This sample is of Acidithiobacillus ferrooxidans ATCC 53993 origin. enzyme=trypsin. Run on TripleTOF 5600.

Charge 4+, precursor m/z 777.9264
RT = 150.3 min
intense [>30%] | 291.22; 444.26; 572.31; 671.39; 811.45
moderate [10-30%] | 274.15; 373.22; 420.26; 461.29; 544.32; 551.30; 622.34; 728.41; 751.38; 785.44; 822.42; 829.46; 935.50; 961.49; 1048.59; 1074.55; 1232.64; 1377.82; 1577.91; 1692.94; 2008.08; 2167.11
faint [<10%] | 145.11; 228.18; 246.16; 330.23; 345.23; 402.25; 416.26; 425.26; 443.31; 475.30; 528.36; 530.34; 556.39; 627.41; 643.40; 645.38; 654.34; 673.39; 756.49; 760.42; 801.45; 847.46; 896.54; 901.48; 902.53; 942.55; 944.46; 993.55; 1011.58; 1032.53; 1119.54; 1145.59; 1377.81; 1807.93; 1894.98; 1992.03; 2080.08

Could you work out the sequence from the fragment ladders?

Converting the precursor at m/z 777.9264 (4+) to neutral mass gives 3107.676 Da.

With water plus a proton (19.018) as the starting point, the y ladder from the C-terminus reads:
y1 291.22: +272.20 = K(+144.10)
y2 420.26: +129.04 = E
y3 551.30: +131.04 = M
y4 622.34: +71.04 = A
y5 751.38: +129.04 = E
y6 822.42: +71.04 = A
y7 935.50: +113.08 = L/I
y8 1048.59: +113.09 = L/I
y10 1377.81: +329.22 = perhaps G + K(+144.10) (order unknown)
y12 1577.91: +200.10 = perhaps L/I + S, or T + V (order unknown)
y13 1692.94: +115.03 = D
y 2080.08: +387.14 = a gap, left open
y 2167.11: +87.03 = S
Difference between MH+ and the last y ion: 941.57 = a gap, left open

b ladder as read from the N-terminus, with a proton (1.007) as the base:
b1 274.15: +273.14 = E with the terminal +144.10
b2 373.22: +99.07 = V
b3 444.26: +71.04 = A
b4 572.31: +128.05 = Q
b5 671.39: +99.08 = V
b6 728.41: +57.02 = G
b7 829.46: +101.05 = T
b8 942.55: +113.09 = L/I

Together the steps give [iTRAQ4plex]-EVAQVGTLS<gap 387.14>D<gap 200.10><gap 329.22>LLAEAMEK[iTRAQ4plex], with each open stretch written as its mass. I and L are not distinguished.

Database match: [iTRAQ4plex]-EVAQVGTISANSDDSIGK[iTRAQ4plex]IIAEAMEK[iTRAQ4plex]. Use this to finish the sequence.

387.14: ANSD, 387.139 by calculation
200.10: SI, 200.116 by calculation
329.22: GK[iTRAQ4plex], 329.218 by calculation
The whole peptide comes to 3107.639 Da, against 3107.676 measured.

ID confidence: 0.99
Explained peaks:
145.11  intact tag
246.16  a1
274.15  b1
291.22  y1
330.23  GK[iTRAQ4plex] internal
345.23  a2
373.22  b2
402.25  y2-H2O
416.26  a3
420.26  y2
443.31  IGK[iTRAQ4plex] internal
444.26  b3
530.34  SIGK[iTRAQ4plex] internal
544.32  a4
551.30  y3
572.31  b4
622.34  y4
671.39  b5
728.41  b6
751.38  y5
811.45  b7-H2O
822.42  y6
829.46  b7
935.50  y7
942.55  b8
1011.58  b9-H2O
1048.59  y8
1377.81  y10
1577.91  y12
1692.94  y13
1894.98  y15
1992.03  y16-NH3
2080.08  y17
2167.11  y18